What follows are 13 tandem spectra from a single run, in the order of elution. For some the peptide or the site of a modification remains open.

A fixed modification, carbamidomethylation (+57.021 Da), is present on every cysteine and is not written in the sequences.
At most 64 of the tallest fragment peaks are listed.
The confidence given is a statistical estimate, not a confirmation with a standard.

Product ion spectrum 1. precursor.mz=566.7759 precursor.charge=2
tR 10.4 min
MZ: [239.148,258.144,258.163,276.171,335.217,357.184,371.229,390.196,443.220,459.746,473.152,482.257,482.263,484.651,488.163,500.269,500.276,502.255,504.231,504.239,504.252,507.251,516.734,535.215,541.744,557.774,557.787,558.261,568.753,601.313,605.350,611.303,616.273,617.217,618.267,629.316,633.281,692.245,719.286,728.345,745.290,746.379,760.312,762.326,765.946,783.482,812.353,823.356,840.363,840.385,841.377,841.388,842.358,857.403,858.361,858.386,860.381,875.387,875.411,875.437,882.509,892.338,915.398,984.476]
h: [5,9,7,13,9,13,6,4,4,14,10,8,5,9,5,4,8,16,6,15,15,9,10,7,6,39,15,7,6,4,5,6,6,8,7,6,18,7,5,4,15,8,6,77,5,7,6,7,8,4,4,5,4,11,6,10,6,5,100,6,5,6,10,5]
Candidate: EKIEENDQK
Confidence: almost certain, 99%
Alternative assignments: n/a
Peak assignments: 875.411 = y_7 | 762.326 = y_6 | 557.774 = precursor-H2O++ | 633.281 = y_5 | 502.255 = y_8++ | 504.239 = y_4 | 745.290 = y_6-NH3 | 857.403 = y_7-H2O | 858.386 = b_7 | 258.144 = b_2 | 840.363 = b_7-H2O | 558.261 = precursor-NH3++ | 371.229 = b_3 | 611.303 = b_5-H2O | 629.316 = b_5 | 482.263 = b_4-H2O | 488.163 = internal EEND | 500.269 = b_4 | 601.313 = a_5 | 390.196 = y_3

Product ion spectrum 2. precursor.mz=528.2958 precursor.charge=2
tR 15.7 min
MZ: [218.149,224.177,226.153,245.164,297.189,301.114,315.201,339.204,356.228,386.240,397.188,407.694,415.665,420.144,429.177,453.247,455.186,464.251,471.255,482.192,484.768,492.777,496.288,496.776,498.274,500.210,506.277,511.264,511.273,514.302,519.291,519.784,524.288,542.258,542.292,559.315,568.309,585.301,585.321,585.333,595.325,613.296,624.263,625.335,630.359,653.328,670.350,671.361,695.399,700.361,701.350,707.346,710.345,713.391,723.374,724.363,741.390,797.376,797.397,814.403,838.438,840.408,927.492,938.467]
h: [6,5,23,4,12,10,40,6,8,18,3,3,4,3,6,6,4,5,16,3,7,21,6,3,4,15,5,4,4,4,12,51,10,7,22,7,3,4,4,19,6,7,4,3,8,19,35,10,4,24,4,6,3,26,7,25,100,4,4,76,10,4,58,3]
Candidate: EIINAEAAPK
Confidence: about even, 40%
Alternative assignments: n/a
Peak assignments: 741.390 = b_7 | 519.784 = precursor-NH3++ | 315.201 = y_3 | 670.350 = b_6 | 724.363 = b_7-NH3 | 700.361 = y_7 | 386.240 = y_4 | 519.291 = precursor-H2O++ | 723.374 = b_7-H2O | 568.309 = y_6-H2O

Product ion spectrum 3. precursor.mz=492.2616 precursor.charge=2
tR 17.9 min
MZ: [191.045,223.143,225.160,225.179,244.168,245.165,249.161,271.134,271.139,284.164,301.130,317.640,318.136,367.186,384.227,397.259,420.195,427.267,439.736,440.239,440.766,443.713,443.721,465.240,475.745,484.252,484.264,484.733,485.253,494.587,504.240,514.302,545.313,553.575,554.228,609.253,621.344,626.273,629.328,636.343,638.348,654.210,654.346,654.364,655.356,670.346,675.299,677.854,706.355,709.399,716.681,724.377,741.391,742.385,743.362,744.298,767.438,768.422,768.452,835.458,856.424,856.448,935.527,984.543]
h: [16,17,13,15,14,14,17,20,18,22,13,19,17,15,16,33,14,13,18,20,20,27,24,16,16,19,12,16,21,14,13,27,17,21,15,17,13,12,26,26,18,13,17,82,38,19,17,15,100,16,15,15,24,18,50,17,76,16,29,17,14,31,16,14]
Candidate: SEIEQIHK
Confidence: highly likely, 90%
Alternative assignments: n/a
Peak assignments: 654.364 = y_5 | 767.438 = y_6 | 397.259 = y_3 | 636.343 = y_5-H2O | 440.239 = y_7-NH3++ | 439.736 = y_7-H2O++ | 384.227 = y_6++
Likely also present: KLNDAQAPK/2 at m/z 492.78, with 244.168 = y_2 | 514.302 = y_5 | 629.328 = y_6 | 741.391 = b_7 | 856.448 = y_8

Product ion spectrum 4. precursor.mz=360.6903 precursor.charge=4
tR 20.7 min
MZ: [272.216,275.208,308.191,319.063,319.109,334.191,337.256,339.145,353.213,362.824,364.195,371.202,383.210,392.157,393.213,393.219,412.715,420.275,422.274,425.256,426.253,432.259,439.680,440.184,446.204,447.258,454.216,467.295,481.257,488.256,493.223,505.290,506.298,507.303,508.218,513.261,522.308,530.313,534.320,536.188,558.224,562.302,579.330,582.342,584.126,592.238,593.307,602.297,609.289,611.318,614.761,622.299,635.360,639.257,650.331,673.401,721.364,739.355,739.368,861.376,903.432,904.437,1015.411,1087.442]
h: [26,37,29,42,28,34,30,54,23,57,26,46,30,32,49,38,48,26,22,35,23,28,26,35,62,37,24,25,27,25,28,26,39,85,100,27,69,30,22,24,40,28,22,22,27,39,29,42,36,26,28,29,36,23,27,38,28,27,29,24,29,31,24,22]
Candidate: AQKPIYEYDGKK
Confidence: highly likely, 90%
Alternative assignments: n/a
Peak assignments: 275.208 = y_2 | 447.258 = y_4 | 425.256 = b_4 | 739.368 = y_6 | 721.364 = y_6-H2O | 488.256 = b_8-H2O++

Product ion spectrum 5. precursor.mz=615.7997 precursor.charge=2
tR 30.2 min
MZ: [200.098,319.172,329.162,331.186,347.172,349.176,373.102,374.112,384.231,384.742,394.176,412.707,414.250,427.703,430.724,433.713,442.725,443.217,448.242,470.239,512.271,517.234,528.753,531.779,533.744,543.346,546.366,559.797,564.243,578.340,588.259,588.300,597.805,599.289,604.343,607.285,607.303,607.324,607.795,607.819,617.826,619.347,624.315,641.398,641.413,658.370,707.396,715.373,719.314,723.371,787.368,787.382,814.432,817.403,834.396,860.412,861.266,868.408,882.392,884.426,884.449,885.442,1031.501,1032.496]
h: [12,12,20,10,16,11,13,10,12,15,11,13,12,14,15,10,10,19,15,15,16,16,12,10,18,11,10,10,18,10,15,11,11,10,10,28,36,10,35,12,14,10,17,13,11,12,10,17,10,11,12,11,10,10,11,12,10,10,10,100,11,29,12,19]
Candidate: QAFPGFDHPSK
Confidence: highly likely, 90%
Alternative assignments: n/a
Peak assignments: 884.426 = y_8 | 607.285 = precursor-NH3++ | 329.162 = b_3-H2O | 533.744 = b_10-H2O++ | 347.172 = b_3 | 319.172 = a_3 | 1031.501 = y_9 | 787.368 = y_7 | 442.725 = y_8++ | 882.392 = b_8-H2O | 433.713 = y_8-H2O++

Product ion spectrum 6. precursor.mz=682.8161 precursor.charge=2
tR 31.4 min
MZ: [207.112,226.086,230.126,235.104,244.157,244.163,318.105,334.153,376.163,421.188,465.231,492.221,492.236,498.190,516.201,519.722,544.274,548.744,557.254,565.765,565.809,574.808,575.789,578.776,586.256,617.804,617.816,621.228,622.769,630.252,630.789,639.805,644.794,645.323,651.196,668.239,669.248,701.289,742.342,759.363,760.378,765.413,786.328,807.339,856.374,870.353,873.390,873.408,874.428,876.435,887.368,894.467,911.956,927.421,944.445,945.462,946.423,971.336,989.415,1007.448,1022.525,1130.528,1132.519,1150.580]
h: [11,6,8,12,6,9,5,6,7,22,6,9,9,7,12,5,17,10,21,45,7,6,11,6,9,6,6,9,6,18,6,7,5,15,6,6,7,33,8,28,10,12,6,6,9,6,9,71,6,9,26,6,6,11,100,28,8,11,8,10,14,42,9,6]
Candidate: SFWANNTNADPK
Confidence: almost certain, 99%
Alternative assignments: n/a
Peak assignments: 944.445 = y_9 | 873.408 = y_8 | 565.765 = y_10++ | 1130.528 = y_10 | 759.363 = y_7 | 421.188 = b_3 | 557.254 = y_10-NH3++ | 544.274 = y_5 | 645.323 = y_6 | 927.421 = y_9-NH3 | 207.112 = a_2 | 492.221 = b_4 | 856.374 = y_8-NH3 | 244.163 = y_2 | 742.342 = y_7-NH3 | 989.415 = b_9-NH3 | 334.153 = internal FW | 630.789 = y_11-NH3++

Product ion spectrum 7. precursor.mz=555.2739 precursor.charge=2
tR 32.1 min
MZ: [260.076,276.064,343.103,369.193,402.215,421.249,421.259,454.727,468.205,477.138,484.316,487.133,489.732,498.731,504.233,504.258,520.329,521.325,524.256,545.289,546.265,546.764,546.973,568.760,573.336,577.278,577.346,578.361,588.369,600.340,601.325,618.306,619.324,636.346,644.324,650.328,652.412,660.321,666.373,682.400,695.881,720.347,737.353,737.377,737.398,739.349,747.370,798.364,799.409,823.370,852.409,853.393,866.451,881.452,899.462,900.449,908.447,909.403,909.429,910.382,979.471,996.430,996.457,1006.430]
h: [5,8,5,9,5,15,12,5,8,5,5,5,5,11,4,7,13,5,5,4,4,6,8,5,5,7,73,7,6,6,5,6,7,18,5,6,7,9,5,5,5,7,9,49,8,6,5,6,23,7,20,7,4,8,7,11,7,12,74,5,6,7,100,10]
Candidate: LSGDCGVFVR
Confidence: almost certain, 99%
Alternative assignments: n/a
Peak assignments: 996.457 = y_9 | 909.429 = y_8 | 577.346 = y_5 | 737.377 = y_6 | 852.409 = y_7 | 520.329 = y_4 | 421.259 = y_3 | 498.731 = y_9++ | 369.193 = y_6++ | 276.064 = internal DC | 720.347 = y_6-NH3 | 546.764 = precursor-NH3++ | 489.732 = y_9-H2O++ | 546.265 = precursor-H2O++

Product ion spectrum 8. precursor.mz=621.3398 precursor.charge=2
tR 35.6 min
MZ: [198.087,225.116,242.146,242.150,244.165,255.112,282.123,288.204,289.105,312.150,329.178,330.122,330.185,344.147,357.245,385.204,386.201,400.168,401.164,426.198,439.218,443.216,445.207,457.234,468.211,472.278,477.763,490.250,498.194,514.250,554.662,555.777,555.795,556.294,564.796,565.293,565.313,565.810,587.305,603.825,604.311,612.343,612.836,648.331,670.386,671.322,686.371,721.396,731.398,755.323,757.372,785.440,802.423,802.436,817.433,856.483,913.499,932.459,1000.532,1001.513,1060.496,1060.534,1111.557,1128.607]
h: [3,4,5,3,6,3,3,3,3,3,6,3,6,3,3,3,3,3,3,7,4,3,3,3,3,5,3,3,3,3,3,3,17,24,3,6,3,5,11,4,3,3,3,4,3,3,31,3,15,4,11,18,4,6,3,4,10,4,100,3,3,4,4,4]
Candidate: IQSGAVVDDLPK
Confidence: almost certain, 99%
Alternative assignments: n/a
Peak assignments: 1000.532 = y_10 | 686.371 = y_6 | 556.294 = y_11-NH3++ | 785.440 = y_7 | 555.795 = y_11-H2O++ | 587.305 = y_5 | 913.499 = y_9 | 244.165 = y_2 | 329.178 = b_3 | 472.278 = y_4 | 1111.557 = y_11-NH3 | 856.483 = y_8 | 1128.607 = y_11 | 344.147 = internal DDL | 443.216 = internal VDDL | 612.836 = precursor-NH3++ | 312.150 = b_3-NH3 | 357.245 = y_3 | 564.796 = y_11++ | 386.201 = b_4 | 612.343 = precursor-H2O++ | 242.150 = b_2 | 457.234 = b_5

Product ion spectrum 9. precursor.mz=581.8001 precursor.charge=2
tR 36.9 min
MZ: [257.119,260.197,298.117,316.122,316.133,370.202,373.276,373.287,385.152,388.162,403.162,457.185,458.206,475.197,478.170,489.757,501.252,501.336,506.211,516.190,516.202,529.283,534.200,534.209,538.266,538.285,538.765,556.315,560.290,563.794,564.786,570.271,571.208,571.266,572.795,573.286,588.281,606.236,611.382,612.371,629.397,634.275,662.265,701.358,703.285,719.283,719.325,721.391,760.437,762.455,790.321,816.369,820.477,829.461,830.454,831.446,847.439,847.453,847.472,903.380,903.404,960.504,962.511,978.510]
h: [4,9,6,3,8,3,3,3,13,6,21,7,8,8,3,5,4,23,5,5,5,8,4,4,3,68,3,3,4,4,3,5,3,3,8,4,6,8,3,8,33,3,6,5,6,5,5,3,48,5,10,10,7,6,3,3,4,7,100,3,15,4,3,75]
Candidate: SPMSMQGAIIK
Confidence: almost certain, 99%
Alternative assignments: n/a
Peak assignments: 847.472 = y_8 | 978.510 = y_9 | 538.285 = y_10++ | 760.437 = y_7 | 629.397 = y_6 | 501.336 = y_5 | 403.162 = b_4 | 903.404 = b_9 | 385.152 = b_4-H2O | 790.321 = b_8 | 260.197 = y_2 | 612.371 = y_6-NH3 | 529.283 = y_10-H2O++ | 572.795 = precursor-H2O++ | 316.133 = b_3 | 298.117 = b_3-H2O | 388.162 = internal MQGA | 662.265 = b_6 | 829.461 = y_8-H2O | 489.757 = y_9++ | 516.190 = b_5-H2O | 719.283 = b_7 | 506.211 = a_5 | 960.504 = y_9-H2O | 534.209 = b_5 | 573.286 = precursor-NH3++ | 830.454 = y_8-NH3 | 373.276 = y_3

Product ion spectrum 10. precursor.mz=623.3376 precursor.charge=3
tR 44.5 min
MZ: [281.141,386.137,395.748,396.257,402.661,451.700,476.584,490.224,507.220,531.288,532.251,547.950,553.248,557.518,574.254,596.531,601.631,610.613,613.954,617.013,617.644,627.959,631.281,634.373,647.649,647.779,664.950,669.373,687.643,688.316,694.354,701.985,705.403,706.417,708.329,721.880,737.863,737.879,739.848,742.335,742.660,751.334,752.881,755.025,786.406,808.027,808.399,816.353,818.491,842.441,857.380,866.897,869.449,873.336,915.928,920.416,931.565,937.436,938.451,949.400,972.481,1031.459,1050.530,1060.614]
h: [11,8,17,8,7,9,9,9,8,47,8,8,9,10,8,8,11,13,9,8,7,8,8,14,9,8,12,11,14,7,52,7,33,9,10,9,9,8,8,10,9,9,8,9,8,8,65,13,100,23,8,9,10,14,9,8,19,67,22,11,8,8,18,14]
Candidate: IALVHNGIIENYQDLR
Confidence: highly likely, 90%
Alternative assignments: n/a
Peak assignments: 818.491 = b_8 | 937.436 = y_7 | 808.399 = y_6 | 694.354 = y_5 | 531.288 = y_4 | 705.403 = b_7 | 842.441 = y_14++ | 931.565 = b_9 | 1050.530 = y_8 | 1060.614 = b_10 | 669.373 = b_12++ | 869.449 = y_15-NH3++ | 920.416 = y_7-NH3

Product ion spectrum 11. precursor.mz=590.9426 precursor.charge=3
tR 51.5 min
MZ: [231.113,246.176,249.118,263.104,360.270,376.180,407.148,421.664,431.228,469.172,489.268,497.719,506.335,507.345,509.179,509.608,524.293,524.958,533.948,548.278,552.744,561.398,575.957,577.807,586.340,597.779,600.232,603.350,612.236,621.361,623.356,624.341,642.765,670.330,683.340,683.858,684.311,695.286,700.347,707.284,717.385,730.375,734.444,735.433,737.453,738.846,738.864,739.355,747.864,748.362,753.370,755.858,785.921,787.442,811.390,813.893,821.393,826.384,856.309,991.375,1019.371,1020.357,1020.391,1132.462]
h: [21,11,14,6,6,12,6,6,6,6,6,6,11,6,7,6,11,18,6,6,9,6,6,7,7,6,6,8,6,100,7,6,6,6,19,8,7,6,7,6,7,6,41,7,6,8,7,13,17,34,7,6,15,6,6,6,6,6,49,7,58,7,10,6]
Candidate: EFESHEDYLDFIVK
Confidence: highly likely, 90%
Alternative assignments: n/a
Peak assignments: 621.361 = y_5 | 1019.371 = b_8-H2O | 856.309 = b_7-H2O | 734.444 = y_6 | 683.340 = y_11++ | 747.864 = y_12++ | 739.355 = y_12-NH3++ | 506.335 = y_4 | 603.350 = y_5-H2O | 738.846 = y_12-H2O++ | 489.268 = internal LDFI | 821.393 = y_13++ | 612.236 = b_5-H2O | 469.172 = internal SHED | 1132.462 = b_9-H2O | 263.104 = internal DF

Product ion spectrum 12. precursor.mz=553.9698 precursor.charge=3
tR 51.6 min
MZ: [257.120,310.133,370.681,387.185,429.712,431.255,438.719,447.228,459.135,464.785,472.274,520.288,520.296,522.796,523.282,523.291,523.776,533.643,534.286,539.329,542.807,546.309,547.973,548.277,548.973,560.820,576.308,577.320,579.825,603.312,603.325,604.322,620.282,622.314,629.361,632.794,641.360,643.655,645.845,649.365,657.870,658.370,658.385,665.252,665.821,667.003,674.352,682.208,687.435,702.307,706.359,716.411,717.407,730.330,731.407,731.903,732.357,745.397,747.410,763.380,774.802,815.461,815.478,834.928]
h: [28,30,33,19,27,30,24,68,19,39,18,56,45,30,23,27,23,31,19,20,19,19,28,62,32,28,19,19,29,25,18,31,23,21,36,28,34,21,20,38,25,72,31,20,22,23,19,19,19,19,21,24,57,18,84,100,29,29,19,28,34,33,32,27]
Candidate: TPFGTIDLVLGRQDK
Confidence: almost certain, 99%
Alternative assignments: n/a
Peak assignments: 731.903 = y_13++ iso1 | 731.407 = y_13++ | 520.296 = y_14+++ | 464.785 = y_8++ | 649.365 = y_12-NH3++ | 629.361 = y_11++ | 815.478 = y_7 | 732.357 = b_7 | 547.973 = precursor-H2O+++ | 657.870 = y_12++ | 716.411 = y_6 | 546.309 = y_4 | 603.325 = y_5

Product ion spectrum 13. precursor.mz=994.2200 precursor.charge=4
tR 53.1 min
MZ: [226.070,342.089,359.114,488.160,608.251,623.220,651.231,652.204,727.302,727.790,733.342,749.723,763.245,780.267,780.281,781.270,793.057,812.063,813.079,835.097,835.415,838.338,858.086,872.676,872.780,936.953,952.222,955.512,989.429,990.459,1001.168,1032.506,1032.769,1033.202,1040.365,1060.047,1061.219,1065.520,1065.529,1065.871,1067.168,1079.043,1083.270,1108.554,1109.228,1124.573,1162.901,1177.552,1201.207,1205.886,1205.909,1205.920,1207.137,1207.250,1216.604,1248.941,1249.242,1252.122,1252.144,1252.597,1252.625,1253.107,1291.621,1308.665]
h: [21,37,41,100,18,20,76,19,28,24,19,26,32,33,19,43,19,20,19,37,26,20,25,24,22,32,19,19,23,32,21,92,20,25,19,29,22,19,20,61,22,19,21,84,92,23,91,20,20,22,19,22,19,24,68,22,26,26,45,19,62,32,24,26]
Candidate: DNEEYEVCAFTIAGEQNVGTLEEQDRKYPAELAGK
Confidence: highly likely, 90%
Alternative assignments: n/a
Peak assignments: 488.160 = b_4 | 1032.506 = y_28+++ | 1162.901 = y_31+++ | 1108.554 = y_30+++ | 651.231 = b_5 | 1216.604 = y_22++ | 1252.625 = y_23++ iso1 | 1065.871 = y_29+++ iso1 | 359.114 = b_3 | 342.089 = b_3-NH3 | 835.097 = y_23+++ | 780.267 = b_6 | 936.953 = y_33++++ | 763.245 = b_6-NH3 | 1252.122 = y_23++ | 1308.665 = y_24++ | 872.780 = y_24+++ | 1248.941 = y_33+++ | 1065.529 = y_29+++ | 1205.909 = y_32+++

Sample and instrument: The sample under study is from Candidatus Lokiarchaeum ossiferum. Experimental condition: material: formaldehyde-crosslinked cell lysate; treatment: IgG beads (control); extract: immunoprecipitation, on-bead digest. Enzymatic digestion was performed using trypsin. The spectra were recorded on timsTOF HT.